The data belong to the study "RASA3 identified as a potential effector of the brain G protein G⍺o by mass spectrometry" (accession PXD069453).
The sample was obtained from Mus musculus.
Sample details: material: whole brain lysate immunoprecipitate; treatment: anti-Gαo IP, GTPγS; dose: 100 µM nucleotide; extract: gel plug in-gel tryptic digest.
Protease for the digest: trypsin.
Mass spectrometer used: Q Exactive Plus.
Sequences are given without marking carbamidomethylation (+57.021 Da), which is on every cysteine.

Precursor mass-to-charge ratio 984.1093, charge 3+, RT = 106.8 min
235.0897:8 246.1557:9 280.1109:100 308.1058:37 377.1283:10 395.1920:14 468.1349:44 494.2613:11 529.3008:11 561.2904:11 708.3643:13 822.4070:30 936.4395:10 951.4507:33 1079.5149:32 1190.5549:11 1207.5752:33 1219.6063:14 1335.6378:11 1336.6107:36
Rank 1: CFCMTDDKVDKTLEQQENFSEVAR
ID confidence: strong
Modified residues: only the fixed ones
Chemical formula: C122H192N34O45S3
Calculated mass: 2949.2943 Da
Precursor error: +4.0 ppm
Share of listed intensity explained: 81%
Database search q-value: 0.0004
Organism: Mus musculus
Assigned peaks: 280.1109 = a2, 468.1349 = b3, 308.1058 = b2, 1336.6107 = y11, 951.4507 = y8, 1207.5752 = y10, 1079.5149 = y9, 822.4070 = y7, 708.3643 = y6, 561.2904 = y5, 1190.5549 = y10-17, 246.1557 = y2